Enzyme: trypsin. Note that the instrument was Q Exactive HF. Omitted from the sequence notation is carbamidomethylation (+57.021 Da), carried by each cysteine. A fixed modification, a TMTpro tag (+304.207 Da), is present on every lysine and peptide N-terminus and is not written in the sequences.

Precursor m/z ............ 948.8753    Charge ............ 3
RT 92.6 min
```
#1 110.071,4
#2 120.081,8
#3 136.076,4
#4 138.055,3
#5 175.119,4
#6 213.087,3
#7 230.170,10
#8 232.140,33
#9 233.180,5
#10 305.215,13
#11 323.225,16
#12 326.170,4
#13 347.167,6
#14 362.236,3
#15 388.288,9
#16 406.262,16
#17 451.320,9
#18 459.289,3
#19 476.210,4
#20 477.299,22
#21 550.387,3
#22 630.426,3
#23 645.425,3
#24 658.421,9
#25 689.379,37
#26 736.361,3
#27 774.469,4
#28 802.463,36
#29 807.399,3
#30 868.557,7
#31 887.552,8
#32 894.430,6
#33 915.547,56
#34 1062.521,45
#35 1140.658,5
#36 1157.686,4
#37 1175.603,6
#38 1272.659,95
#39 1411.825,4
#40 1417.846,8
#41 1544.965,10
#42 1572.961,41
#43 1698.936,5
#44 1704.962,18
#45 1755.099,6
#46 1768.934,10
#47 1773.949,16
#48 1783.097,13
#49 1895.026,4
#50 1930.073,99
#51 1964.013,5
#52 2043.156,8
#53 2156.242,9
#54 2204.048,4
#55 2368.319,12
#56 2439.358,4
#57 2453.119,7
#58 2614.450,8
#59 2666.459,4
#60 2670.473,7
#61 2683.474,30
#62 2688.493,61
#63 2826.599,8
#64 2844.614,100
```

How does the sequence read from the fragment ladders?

Charge 3+ and m/z 948.8753 put the neutral mass of the precursor at 2843.604 Da.

In the y series, reading runs from the C-terminus and begins at water plus a proton (19.018):
y1 175.119: +156.101 = R
y2 232.140: +57.021 = G
y3 347.167: +115.027 = D
y4 476.210: +129.043 = E
y6 736.361: +260.151 = a gap, perhaps F + L/I
y7 807.399: +71.038 = A
y8 894.430: +87.031 = S
y10 1062.521: +168.091 = a gap, perhaps A + P
y11 1175.603: +113.082 = L/I
y12 1272.659: +97.056 = P
y13 1704.962: +432.303 = K(+304.21)
y15 1930.073: +225.111 = a gap, perhaps P + Q
y16 2043.156: +113.083 = L/I
y17 2156.242: +113.086 = L/I
y19 2368.319: +212.077 = a gap, perhaps D + P
y20 2439.358: +71.039 = A
Between the last y ion and the whole peptide (MH+): 405.25 = T with the terminal +304.21

b series | from N-terminus | start H+ (1.007):
b1 406.262: +405.255 = T with the terminal +304.21
b2 477.299: +71.037 = A
b4 689.379: +212.080 = a gap, perhaps D + P
b5 802.463: +113.084 = L/I
b6 915.547: +113.084 = L/I
b8 1140.658: +225.111 = a gap, perhaps P + Q
b9 1572.961: +432.303 = K(+304.21)
b11 1783.097: +210.136 = a gap, perhaps L/I + P

From these steps alone: TA<gap 212.080>LL<gap 225.111>KPL<gap 168.091>SA<gap 260.151>EDGR. Leu and Ile weigh the same, so both are written L.

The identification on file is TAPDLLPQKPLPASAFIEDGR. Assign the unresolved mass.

PD weighs 212.080, for the gap of 212.080.
PQ weighs 225.111, for the gap of 225.111.
PA weighs 168.090, for the gap of 168.091.
FI weighs 260.152, for the gap of 260.151.
The peptide's calculated mass is 2843.604 Da.

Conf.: confident
Annotation: 2844.614 parent, 1930.073 y(15), 1272.659 y(12), 915.547 b(6), 1062.521 y(10), 1572.961 b(9), 689.379 b(4), 802.463 b(5), 232.140 y(2), 477.299 b(2), 1704.962 y(13), 406.262 b(1), 1783.097 b(11), 305.215 intact tag, 2368.319 y(19), 1544.965 a(9), 658.421 int. PQK, 2156.242 y(17), 120.081 imm F, 2043.156 y(16), 887.552 a(6), 868.557 int. PQKPL, 894.430 y(8), 1175.603 y(11), 347.167 y(3), 1755.099 a(11), 1140.658 b(8), 2439.358 y(20), 175.119 y(1), 774.469 a(5), 476.210 y(4), 326.170 int. PDL, 736.361 y(6), 213.087 int. PD, 807.399 y(7), 459.289 b(2)-H2O